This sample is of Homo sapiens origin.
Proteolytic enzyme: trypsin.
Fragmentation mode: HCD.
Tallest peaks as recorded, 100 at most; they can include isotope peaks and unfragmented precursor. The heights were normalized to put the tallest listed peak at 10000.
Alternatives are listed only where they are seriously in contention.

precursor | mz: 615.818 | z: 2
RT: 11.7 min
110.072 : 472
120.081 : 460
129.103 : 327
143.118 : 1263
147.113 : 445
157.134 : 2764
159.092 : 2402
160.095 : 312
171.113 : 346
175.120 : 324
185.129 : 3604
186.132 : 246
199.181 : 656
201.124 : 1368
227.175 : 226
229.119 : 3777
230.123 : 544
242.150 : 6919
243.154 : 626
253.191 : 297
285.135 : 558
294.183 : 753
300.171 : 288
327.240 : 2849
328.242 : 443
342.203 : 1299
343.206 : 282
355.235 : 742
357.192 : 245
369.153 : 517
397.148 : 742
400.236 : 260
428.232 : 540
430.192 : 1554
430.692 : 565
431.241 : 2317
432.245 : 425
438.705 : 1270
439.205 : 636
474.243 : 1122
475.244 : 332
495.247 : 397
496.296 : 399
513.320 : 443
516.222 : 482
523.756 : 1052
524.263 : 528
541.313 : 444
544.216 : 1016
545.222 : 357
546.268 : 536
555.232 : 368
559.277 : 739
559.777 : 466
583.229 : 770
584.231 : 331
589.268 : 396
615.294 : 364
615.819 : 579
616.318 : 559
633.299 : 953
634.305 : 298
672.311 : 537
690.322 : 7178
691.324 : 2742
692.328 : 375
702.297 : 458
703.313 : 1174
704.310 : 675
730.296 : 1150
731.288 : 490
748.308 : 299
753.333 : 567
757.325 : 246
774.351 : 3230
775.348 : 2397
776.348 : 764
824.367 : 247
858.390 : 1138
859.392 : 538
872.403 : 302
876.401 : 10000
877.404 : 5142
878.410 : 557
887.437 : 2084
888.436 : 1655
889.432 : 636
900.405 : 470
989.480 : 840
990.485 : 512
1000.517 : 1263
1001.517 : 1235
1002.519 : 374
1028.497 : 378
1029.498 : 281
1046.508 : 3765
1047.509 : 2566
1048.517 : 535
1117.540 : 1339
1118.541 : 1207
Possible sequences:
1) LAGLWGSDHFK (high)
Mods: none; Molecular formula: C58H83N15O15; Intensity explained: 70%; Bonds covered: 10 of 10; Source protein: Visual system homeobox 1 (VSX1, Q9NZR4); Position in protein: 288-298; Precursor neutral mass: 1229.621 Da
Ions assigned:
mz,ion
110.07,immonium H
120.08,immonium F
129.10,y1-H2O
143.12,GL-CO internal
147.11,y1
157.13,a2
159.09,immonium W
160.10,immonium W M+1
171.11,GL internal
185.13,b2
186.13,b2 M+1
242.15,b3
243.15,b3 M+1
285.14,HF internal
294.18,y2
300.17,LW internal
327.24,a4
328.24,a4 M+1
355.24,b4
357.19,GLW internal
397.15,GSDH internal
428.23,AGLW internal
430.19,y7-NH3++
430.69,y7-NH3++ M+1
431.24,y3
432.25,y3 M+1
438.71,y7++
439.21,y7++ M+1
495.25,y8++
513.32,a5
523.76,y9++
524.26,y9++ M+1
541.31,b5
546.27,y4
559.28,y10++
559.78,y10++ M+1
615.82,parent++
616.32,parent++ M+1
633.30,y5
634.31,y5 M+1
672.31,y6-H2O
690.32,y6
691.32,y6 M+1
692.33,y6 M+2
858.39,y7-H2O
859.39,y7-H2O M+1
876.40,y7
877.40,y7 M+1
878.41,y7 M+2
989.48,y8
990.49,y8 M+1
1028.50,y9-H2O
1029.50,y9-H2O M+1
1046.51,y9
1047.51,y9 M+1
1048.52,y9 M+2
1117.54,y10
1118.54,y10 M+1